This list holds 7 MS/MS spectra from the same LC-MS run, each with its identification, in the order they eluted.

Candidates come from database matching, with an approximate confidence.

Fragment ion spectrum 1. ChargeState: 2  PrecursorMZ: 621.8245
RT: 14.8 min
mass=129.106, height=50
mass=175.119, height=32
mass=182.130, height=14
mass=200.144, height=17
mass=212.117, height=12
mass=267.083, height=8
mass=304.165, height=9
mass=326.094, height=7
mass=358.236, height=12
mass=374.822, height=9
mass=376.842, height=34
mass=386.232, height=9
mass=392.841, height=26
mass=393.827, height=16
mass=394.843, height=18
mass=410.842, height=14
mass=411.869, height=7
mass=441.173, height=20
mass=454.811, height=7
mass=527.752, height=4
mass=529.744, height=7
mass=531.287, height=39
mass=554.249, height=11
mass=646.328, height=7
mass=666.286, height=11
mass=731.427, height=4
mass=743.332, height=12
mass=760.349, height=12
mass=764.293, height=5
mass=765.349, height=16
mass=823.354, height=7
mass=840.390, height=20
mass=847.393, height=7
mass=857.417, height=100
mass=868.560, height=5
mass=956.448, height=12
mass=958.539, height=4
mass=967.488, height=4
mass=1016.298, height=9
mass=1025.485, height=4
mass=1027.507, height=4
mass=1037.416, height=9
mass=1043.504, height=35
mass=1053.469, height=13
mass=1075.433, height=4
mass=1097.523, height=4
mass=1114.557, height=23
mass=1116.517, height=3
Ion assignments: 175.119: y1 | 182.130: b2-18 | 304.165: y2 | 386.232: b4 | 441.173: internal PNDN | 531.287: y4 | 646.328: y5 | 743.332: y6-17 | 760.349: y6 | 840.390: y7-17 | 857.417: y7 | 1025.485: y9-18 | 1043.504: y9 | 1097.523: y10-17 | 1114.557: y10
Suggested sequence: KASVPNDNIER
Posterior probability: 99%
Not ruled out: none found
PTMs: none | Molecular formula: C51H87N17O19 | Matched intensity: 47% | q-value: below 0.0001 | Residues whose order the peaks leave open: S3-V4, N8-I9

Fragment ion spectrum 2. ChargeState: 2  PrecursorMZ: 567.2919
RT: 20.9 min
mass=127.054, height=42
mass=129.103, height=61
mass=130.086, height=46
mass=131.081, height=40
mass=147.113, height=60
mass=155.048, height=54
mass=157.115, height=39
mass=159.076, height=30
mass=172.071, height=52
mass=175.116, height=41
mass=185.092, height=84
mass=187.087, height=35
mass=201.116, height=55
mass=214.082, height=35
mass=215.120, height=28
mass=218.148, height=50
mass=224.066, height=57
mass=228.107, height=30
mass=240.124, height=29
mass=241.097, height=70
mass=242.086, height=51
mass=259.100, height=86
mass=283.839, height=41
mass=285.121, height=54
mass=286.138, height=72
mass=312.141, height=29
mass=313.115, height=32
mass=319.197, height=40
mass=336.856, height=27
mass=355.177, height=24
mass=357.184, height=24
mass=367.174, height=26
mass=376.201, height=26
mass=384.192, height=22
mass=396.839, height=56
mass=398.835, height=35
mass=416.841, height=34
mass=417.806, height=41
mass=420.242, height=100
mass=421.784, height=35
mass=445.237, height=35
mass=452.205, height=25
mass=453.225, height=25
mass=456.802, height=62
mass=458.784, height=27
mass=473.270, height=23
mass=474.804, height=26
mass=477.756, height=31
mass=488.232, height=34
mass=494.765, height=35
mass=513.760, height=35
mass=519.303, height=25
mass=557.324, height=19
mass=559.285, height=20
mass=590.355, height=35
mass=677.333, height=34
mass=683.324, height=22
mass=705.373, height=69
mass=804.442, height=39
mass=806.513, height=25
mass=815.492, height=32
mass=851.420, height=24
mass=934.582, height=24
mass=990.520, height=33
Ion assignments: 129.103: y1-18 | 130.086: y1-17 | 147.113: y1 | 172.071: b2 | 218.148: y2 | 241.097: b3-18 | 259.100: b3 | 286.138: internal AVD | 313.115: b4-17 | 319.197: y3 | 420.242: y4 | 519.303: y5 | 590.355: y6 | 705.373: y7 | 804.442: y8
Suggested sequence: GNSAVDAVTTAK
Posterior probability: 99%
Not ruled out: none found
PTMs: none | Molecular formula: C46H80N14O19 | Matched intensity: 33% | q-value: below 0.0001 | Residues whose order the peaks leave open: G1-N2

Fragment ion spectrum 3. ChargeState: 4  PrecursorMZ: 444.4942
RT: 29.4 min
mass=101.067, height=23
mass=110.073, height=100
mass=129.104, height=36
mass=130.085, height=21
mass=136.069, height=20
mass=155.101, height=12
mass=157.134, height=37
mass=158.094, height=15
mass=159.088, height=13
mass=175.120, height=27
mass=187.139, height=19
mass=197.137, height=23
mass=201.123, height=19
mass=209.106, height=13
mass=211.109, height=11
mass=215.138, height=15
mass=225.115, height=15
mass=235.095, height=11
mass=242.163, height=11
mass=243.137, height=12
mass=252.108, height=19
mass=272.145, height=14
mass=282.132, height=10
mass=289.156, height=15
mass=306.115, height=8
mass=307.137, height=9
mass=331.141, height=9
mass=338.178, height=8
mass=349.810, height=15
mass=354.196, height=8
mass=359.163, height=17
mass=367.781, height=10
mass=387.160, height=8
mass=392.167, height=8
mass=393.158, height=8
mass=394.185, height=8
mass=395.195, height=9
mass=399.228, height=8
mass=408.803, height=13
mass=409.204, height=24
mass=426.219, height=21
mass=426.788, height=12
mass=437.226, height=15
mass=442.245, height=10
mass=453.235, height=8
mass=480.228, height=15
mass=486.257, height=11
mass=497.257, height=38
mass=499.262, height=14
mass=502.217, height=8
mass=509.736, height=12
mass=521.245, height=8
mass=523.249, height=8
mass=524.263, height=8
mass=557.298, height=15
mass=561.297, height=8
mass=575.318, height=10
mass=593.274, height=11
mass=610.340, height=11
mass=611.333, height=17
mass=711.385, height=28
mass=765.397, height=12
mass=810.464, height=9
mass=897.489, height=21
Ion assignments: 110.073: Imm-H | 157.134: a2 | 158.094: y1-17 | 175.120: y1 | 426.219: y3 | 480.228: y4-17 | 497.257: y4 | 610.340: y5 | 711.385: y6 | 897.489: y8
Suggested sequence: AIKELADHSVTLAHNR
Posterior probability: 90%
Not ruled out: none found
PTMs: none | Molecular formula: C76H127N25O24 | Matched intensity: 31% | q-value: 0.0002 | Residues whose order the peaks leave open: A1-H8, S9-V10, H14-N15

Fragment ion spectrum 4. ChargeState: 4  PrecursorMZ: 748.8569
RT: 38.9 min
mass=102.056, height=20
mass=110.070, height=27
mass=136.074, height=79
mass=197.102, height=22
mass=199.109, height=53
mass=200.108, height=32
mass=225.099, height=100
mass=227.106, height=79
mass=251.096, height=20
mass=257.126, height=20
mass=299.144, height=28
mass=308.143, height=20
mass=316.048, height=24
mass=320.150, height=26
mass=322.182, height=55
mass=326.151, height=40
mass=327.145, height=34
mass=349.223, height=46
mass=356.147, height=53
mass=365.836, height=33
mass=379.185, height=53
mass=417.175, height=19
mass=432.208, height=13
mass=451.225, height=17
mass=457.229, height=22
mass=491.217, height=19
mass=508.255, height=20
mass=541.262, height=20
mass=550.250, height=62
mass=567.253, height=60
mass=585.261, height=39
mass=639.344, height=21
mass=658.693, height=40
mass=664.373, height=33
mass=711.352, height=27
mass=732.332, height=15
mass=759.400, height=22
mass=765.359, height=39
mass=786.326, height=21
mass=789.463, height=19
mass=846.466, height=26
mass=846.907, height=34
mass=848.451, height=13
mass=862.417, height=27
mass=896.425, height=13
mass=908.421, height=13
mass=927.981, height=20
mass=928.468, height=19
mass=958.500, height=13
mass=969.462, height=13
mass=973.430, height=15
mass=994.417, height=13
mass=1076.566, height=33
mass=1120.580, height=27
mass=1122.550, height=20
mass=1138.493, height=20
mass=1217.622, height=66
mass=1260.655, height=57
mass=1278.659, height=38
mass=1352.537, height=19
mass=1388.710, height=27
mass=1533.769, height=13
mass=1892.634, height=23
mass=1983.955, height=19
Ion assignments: 102.056: Imm-E | 110.070: Imm-H | 136.074: Imm-Y | 197.102: a2 | 225.099: b2 | 322.182: y2 | 326.151: b3 | 356.147: internal PEE | 451.225: y3 | 567.253: b6-18 | 585.261: b6 | 639.344: y11^2 | 765.359: b8-18 | 846.466: y7-18 | 862.417: b9-18 | 1076.566: y9-17 | 1138.493: b11 | 1260.655: y11-17 | 1388.710: y12-17 | 1533.769: y13 | 1983.955: y17
Suggested sequence: SHTASTPTPEEYSAQQPSTQGTRVEFR
Posterior probability: 90%
Not ruled out: none found
PTMs: none | Molecular formula: C126H194N38O47 | Matched intensity: 40% | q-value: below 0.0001 | Residues whose order the peaks leave open: S1-H2, A4-T6, P7-E10, Y12-A14, P17-V24, F26-R27

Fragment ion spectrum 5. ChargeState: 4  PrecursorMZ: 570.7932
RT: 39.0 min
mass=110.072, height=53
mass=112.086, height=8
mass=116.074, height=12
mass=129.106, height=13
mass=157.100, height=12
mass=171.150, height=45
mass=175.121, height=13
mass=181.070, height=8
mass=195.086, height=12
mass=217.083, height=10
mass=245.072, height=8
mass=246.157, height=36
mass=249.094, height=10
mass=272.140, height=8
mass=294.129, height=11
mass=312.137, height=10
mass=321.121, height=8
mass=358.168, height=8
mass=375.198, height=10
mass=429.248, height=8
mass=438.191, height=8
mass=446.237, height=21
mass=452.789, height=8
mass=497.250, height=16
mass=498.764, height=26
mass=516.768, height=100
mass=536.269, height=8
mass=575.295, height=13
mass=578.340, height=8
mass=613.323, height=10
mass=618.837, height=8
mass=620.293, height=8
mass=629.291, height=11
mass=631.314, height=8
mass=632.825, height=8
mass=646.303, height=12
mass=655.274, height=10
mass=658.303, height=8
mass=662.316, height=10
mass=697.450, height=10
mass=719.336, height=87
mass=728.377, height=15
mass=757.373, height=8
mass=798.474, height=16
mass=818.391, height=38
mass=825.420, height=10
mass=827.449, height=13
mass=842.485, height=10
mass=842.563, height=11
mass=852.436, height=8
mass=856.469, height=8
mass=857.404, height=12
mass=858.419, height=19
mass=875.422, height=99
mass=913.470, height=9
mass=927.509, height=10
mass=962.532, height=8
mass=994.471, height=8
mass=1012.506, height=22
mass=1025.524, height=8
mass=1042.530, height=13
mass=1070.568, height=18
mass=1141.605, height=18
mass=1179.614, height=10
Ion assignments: 110.072: Imm-H | 112.086: Imm-R-17 | 171.150: a2 | 175.121: y1 | 195.086: internal HG | 217.083: internal SE | 246.157: y2 | 358.168: y3-17 | 375.198: y3 | 446.237: y4 | 613.323: y17^3 | 662.316: y6 | 719.336: y7 | 818.391: y8 | 857.404: y9-18 | 875.422: y9 | 994.471: y10-18
Suggested sequence: VVDELRDKIAEHGVGSEAEAR
Posterior probability: 90%
Not ruled out: none found
PTMs: none | Molecular formula: C95H158N30O35 | Matched intensity: 44% | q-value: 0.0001 | Residues whose order the peaks leave open: V1-E4, L5-H12, S16-E17

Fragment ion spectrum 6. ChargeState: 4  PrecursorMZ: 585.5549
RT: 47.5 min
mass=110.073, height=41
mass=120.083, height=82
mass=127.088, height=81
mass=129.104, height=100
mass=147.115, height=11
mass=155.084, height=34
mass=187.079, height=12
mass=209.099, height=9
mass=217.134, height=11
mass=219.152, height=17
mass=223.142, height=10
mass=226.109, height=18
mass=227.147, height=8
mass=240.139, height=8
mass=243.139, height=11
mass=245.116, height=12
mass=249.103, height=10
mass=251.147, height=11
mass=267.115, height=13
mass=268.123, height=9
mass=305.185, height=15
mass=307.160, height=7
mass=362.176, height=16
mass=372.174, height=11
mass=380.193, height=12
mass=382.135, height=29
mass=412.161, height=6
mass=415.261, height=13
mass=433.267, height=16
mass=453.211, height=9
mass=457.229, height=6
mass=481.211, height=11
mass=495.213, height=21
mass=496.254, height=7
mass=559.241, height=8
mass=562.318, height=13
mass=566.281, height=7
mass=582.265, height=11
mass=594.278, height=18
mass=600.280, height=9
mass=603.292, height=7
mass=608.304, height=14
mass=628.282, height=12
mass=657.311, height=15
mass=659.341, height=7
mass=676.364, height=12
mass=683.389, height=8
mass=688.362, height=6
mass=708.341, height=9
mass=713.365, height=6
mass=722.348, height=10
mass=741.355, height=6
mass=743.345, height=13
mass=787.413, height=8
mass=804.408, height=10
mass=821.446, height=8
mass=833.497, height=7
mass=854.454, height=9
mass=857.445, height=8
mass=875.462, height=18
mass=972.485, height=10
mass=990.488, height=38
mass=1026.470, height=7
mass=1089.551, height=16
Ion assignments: 110.073: Imm-H | 120.083: Imm-F | 127.088: a2 | 129.104: y1-18 | 147.115: y1 | 155.084: b2 | 305.185: y3 | 380.193: internal EHL | 382.135: internal DEH | 415.261: y4-18 | 562.318: y5 | 659.341: y6-17 | 676.364: y6 | 804.408: y7 | 857.445: y8-18 | 875.462: y8 | 972.485: y9-18 | 990.488: y9 | 1089.551: y10
Suggested sequence: GPFVDEHLLNKVDAQNEKGTK
Posterior probability: 90%
Not ruled out: none found
PTMs: none | Molecular formula: C102H163N29O34 | Matched intensity: 54% | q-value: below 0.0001 | Residues whose order the peaks leave open: G1-P2, F3-K11, E17-K18, G19-T20

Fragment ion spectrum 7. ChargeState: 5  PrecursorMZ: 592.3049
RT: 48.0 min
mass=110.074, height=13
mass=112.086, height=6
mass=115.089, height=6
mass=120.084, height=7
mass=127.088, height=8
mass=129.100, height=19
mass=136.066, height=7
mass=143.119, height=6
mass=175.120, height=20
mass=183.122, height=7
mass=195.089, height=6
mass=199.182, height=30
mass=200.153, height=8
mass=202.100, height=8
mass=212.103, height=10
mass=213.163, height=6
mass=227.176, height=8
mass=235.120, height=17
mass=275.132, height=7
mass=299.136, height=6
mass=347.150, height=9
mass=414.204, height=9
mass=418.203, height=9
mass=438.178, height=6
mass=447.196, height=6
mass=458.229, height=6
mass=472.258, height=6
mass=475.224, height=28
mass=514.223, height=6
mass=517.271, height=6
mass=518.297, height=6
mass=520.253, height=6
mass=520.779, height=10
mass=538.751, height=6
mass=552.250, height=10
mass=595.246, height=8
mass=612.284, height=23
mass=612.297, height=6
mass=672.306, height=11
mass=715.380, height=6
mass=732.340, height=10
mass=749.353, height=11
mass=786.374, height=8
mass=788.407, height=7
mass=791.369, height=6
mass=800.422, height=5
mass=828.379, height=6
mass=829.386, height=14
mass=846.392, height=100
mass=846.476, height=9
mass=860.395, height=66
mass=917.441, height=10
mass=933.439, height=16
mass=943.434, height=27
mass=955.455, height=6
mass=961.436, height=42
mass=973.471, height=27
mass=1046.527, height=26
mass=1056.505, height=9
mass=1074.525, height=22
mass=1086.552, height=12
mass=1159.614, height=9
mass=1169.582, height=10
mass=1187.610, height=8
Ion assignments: 110.074: Imm-H | 112.086: Imm-R-17 | 120.084: Imm-F | 175.120: y1 | 199.182: a2 | 227.176: b2 | 299.136: internal PNS | 418.203: y4 | 475.224: y5 | 520.253: y16^3 | 612.284: y6 | 749.353: y7 | 828.379: y8-18 | 829.386: y8-17 | 846.392: y8 | 1086.552: b10 | 1159.614: a11 | 1169.582: b11-18 | 1187.610: b11
Suggested sequence: LLGAERPSFDTIVASGPNSAKPHHGAGDR
Posterior probability: 90%
Not ruled out: none found
PTMs: none | Molecular formula: C127H201N41O41 | Matched intensity: 38% | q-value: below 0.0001 | Residues whose order the peaks leave open: G3-D10, I12-V13, A14-K21, A26-D28

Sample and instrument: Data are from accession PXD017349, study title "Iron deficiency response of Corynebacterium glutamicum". Sample source (organism): Corynebacterium glutamicum ATCC 13032. Sample conditions: strain: ATCC 13032; genotype: wild type; material: cells; medium: glucose minimal medium; time: late exponential phase; treatment: regular iron; dose: 36 µM iron. Digestion enzyme: trypsin. Which instrument? TripleTOF 6600.